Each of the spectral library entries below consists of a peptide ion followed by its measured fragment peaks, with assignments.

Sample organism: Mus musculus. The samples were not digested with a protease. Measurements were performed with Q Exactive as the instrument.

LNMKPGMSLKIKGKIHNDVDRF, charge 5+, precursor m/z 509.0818
102.055; 2 / 104.053; 3 (Imm-M) / 110.072; 5 (Imm-H)
120.081; 8 (Imm-F) / 129.102; 41 / 136.076; 5
143.118; 2 / 155.081; 2 (internal PG) / 166.086; 4 (y1)
170.092; 3 / 171.149; 4 / 183.113; 3 (internal SL-H2O)
201.123; 2 (internal SL) / 211.107; 2 (b2-NH3) / 218.096; 3
226.154; 2 (internal KP) / 228.134; 2 (b2) / 229.064; 2
242.186; 2 (internal LK) / 260.142; 1 (internal MK) / 301.187; 2
322.187; 3 (y2) / 340.129; 1 / 397.279; 1
437.212; 1 (y3) / 536.282; 4 (y4) / 576.296; 2
591.332; 1 / 592.305; 3 / 651.308; 2 (y5)
679.709; 1 / 685.709; 2 (y18(3+)) / 728.412; 1 (y19(3+))
765.350; 4 (y6) / 766.343; 2 / 841.983; 1 (y14(2+))
902.408; 8 (y7) / 1017.570; 4 / 1087.433; 5
1200.614; 7 (y10) / 1263.633; 3 / 1290.772; 3
1328.703; 9 (y11) / 1400.692; 2 / 1441.789; 8 (y12)
1453.828; 3 / 1519.838; 2 / 1524.867; 3
1569.879; 10 (y13) / 1733.923; 2 / 1751.945; 6
1770.009; 4 (y15) / 1770.991; 2 / 1901.055; 4 (y16)
1908.044; 9 / 1929.008; 4 / 1946.049; 2
1958.060; 13 (y17) / 2038.095; 8 (y18-NH3) / 2055.120; 100 (y18)
2183.220; 17 (y19) / 2285.191; 1 / 2411.254; 16 (y21-NH3)
2428.282; 43 (y21)
How sure: very high, 99%